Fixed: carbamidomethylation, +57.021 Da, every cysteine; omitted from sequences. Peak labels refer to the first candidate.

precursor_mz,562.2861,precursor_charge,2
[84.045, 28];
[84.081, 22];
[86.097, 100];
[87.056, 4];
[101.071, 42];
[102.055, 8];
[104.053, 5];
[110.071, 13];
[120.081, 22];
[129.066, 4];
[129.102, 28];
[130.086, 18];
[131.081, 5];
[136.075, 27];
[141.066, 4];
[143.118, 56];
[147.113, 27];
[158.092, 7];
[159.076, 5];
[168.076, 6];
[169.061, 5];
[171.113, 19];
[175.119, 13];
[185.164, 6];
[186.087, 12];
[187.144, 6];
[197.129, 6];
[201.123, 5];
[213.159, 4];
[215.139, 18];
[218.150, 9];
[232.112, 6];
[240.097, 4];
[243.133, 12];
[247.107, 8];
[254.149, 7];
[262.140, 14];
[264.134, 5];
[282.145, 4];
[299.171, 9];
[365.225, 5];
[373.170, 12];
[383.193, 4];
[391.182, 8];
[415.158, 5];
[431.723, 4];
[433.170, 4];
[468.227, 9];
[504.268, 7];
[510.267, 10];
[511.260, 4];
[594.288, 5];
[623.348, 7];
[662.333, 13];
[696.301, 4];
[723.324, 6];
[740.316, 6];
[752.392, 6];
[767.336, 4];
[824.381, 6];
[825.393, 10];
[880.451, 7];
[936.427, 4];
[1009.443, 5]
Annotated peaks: 84.045 = immonium E-H2O, 84.081 = immonium K-NH3, 86.097 = immonium L/I, 101.071 = immonium Q, 102.055 = immonium E, 129.102 = y1-H2O, 130.086 = y1-NH3, 131.081 = internal-GT-CO, 136.075 = immonium Y, 141.066 = internal-GT-H2O, 143.118 = a2, 147.113 = y1, 159.076 = internal-GT, 171.113 = b2, 187.144 = internal-TI-CO, 197.129 = internal-TI-H2O, 215.139 = internal-TI, 243.133 = internal-IE, 262.140 = y2, 282.145 = b3-NH3, 299.171 = b3, 373.170 = y3-H2O, 391.182 = y3, 468.227 = y8-H2O++, 504.268 = y4, 662.333 = y6, 825.393 = y7, 936.427 = y8-NH3
Possible sequences: {"GIQYGTIEDK": 0.99}
Mods: none | Chemical formula: C49H78N12O18 | Calculated mass: 1122.5557 Da | Precursor mass error: +1.7 ppm | Explained intensity: 69% | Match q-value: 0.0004

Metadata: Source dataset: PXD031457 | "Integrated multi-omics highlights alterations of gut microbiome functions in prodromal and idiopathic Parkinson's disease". Sample conditions: organism: human gut metagenome; material: feces. Peptides were produced with trypsin as the protease. Acquired on Q Exactive HF.